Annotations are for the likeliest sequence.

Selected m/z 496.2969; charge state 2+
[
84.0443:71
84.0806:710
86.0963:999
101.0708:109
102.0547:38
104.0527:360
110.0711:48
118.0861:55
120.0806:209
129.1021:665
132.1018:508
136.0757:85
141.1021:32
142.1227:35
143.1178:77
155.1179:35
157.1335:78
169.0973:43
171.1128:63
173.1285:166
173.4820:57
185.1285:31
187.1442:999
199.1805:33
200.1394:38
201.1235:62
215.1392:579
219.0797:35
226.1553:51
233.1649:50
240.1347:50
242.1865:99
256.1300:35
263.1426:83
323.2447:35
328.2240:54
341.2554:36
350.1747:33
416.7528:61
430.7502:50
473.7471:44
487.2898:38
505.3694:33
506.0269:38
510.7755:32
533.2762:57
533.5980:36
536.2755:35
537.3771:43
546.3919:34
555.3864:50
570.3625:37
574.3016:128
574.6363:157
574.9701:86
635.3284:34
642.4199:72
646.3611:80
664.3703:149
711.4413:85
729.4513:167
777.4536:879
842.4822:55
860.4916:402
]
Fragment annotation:
* 132.1018 = y(1) +L
* 263.1426 = y(2) +M
* 350.1747 = y(3) +S
* 536.2755 = y(5) +VS
* 664.3703 = y(6) +K
* 777.4536 = y(7) +L
* 215.1392 = b(2) +TL
* 328.2240 = b(3) +L
* 555.3864 = b(5) +KV
* 642.4199 = b(6) +S
* 729.4513 = b(7) +S
* 860.4916 = b(8) +M
* 430.7502 = b(8)++
* 646.3611 = y(6)-H2O
* 537.3771 = b(5)-H2O
* 711.4413 = b(7)-H2O
* 842.4822 = b(8)-H2O
* 187.1442 = a(2)
* 487.2898 = parent-H2O++
* 219.0797 = SM internal
* 242.1865 = LK internal
* 341.2554 = LKV internal
* 84.0806 = K-NH3 immonium
* 86.0963 = L/I immonium
* 104.0527 = M immonium
Best hit: TLLKVSSML
How sure: 0.99
Modifications: none | Calculated mass: 990.5784 Da | Error: +0.9 ppm | Explained intensity: 69% | Cleavages seen: 7 of 8 | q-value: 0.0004 | Organism: Homo sapiens | Residues whose order the peaks leave open: T1-L2

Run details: The sample was prepared from Homo sapiens. Sample conditions: run type: fraction series; strain: SK-N-MC expressing HLA-A*02:01; material: cells; health: Ewing sarcoma; treatment: interferon gamma; dose: 100 IU/mL; time: 24 h; extract: HLA class I peptides (bb7.2 immunoprecipitation); fraction: 7. The peptides were measured without protease digestion. Acquisition: HCD on Orbitrap Fusion.